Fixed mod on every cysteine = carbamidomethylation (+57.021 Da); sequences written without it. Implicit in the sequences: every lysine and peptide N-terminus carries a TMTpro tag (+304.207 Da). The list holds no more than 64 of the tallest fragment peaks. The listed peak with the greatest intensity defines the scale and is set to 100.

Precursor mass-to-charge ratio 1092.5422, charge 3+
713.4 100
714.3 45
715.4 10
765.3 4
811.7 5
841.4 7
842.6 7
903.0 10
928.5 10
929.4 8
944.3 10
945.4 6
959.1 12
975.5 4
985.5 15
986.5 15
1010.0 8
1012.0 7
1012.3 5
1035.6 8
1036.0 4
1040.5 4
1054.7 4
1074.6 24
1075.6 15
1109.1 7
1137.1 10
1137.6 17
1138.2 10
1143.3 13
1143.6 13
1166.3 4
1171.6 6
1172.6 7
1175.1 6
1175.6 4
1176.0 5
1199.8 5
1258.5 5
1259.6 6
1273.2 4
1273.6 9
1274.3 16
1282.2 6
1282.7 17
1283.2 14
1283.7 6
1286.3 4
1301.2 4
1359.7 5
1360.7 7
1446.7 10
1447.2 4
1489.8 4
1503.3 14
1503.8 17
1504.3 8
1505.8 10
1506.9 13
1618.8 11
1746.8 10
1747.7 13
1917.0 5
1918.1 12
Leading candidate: SGDSGGPLVCDGVLQGITSWGSQPCALPR (confidence 0.90)
Mods: only the fixed ones; Elemental formula: C133[13C]7H224N38[15N]2O46S2; Bond coverage: 12 of 28; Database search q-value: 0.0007; Observed mass: 3274.605 Da; Termini: one end was not made by the enzyme; Order not shown by the fragments: S1-L8, C10-V13, G16-I17, P24-R29
Identified fragments:
713.4	y6
714.3	y6+i
841.4	y7
928.5	y8
959.1	b17²⁺
975.5	b8
985.5	y9
1074.6	b9
1075.6	b9+i
1137.1	b20-H2O²⁺
1171.6	y10
1258.5	y11
1273.2	b23-H2O²⁺
1282.2	b23²⁺
1359.7	y12
1505.8	b13
1618.8	b14
1746.8	b15
1747.7	b15+i
1917.0	b17

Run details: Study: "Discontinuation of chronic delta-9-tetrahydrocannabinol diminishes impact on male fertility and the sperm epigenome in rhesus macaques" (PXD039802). Species sampled: Macaca mulatta. Sample conditions: run type: fraction series; material: seminal fluid; mixed conditions: pre-THC, moderate THC, heavy THC and post-discontinuation samples plus pooled reference. Protease for the digest: trypsin. The measurements were made on Orbitrap Fusion. Expect fragment mass errors of up to 0.5 m/z.